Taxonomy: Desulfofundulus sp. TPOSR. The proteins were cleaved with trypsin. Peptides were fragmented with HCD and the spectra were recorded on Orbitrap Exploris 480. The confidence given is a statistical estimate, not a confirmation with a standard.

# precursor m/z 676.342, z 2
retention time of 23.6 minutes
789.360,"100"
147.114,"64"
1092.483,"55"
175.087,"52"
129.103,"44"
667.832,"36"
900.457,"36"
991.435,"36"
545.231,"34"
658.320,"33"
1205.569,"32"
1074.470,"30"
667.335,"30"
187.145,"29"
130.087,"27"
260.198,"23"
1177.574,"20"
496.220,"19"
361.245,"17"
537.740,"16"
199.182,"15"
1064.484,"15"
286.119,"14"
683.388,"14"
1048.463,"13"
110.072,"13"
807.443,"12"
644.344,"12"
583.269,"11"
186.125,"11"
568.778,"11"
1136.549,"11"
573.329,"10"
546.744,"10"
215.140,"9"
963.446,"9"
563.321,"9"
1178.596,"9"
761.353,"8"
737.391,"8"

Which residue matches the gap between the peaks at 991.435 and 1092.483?
Observed 101.048, residue mass 101.048, matched to threonine (T).

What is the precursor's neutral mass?
From (m/z − 1.00728) × 2 we get 1350.669 Da.

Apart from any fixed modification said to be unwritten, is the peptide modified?
Yes, oxidation on W8.

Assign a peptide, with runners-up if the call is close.
1. RGSEDIMW[+15.9949]TIK (prob. 0.98)

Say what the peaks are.
147.114 (y(1)) | 260.198 (y(2)) | 361.245 (y(3)) | 563.321 (y(4)) | 807.443 (y(6)) | 545.231 (b(5)) | 658.320 (b(6)) | 789.360 (b(7)) | 991.435 (b(8)) | 496.220 (b(8)^2+) | 1092.483 (b(9)) | 546.744 (b(9)^2+) | 1205.569 (b(10)) | 129.103 (y(1)-H2O) | 130.087 (y(1)-NH3) | 1074.470 (b(9)-H2O) | 537.740 (b(9)-H2O^2+) | 963.446 (a(8)) | 1064.484 (a(9)) | 1177.574 (a(10)) | 667.335 (prec-H2O^2+) | 667.832 (prec-NH3^2+) | 187.145 (int. TI-CO) | 215.140 (int. TI)

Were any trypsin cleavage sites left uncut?
The peptide has 1, after R1.